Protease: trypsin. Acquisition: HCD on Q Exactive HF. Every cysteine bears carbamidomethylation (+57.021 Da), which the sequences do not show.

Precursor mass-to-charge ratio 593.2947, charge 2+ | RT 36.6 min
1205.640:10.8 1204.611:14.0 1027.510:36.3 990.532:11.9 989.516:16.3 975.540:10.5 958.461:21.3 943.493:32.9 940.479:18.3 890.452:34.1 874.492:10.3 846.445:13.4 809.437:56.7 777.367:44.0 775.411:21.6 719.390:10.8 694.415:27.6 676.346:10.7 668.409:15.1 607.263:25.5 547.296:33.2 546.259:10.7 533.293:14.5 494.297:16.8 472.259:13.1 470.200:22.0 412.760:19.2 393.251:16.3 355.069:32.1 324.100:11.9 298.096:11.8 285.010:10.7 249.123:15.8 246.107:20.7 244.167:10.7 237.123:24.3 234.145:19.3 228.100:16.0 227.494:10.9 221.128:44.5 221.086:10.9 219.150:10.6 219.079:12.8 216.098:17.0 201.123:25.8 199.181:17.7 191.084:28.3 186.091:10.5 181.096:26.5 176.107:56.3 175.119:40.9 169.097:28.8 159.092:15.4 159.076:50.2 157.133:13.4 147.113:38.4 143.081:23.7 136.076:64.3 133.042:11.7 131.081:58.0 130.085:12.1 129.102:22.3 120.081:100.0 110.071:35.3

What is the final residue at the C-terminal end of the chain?
Lysine, K.

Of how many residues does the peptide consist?
The peptide is 11 residues long.

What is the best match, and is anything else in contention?
SASMDSLTFVK 99%

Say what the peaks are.
ion	m/z
immonium F	120.08
y1-H2O+	129.10
y1-NH3+	130.09
a2+	131.08
y1+	147.11
b2+	159.08
b3-H2O+	228.10
b3+	246.11
y3+	393.25
y4+	494.30
y6+	694.42
y7+	809.44
y8+	940.48
y9+	1027.51

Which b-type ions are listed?
b2 and b3.

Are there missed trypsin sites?
Count: 0.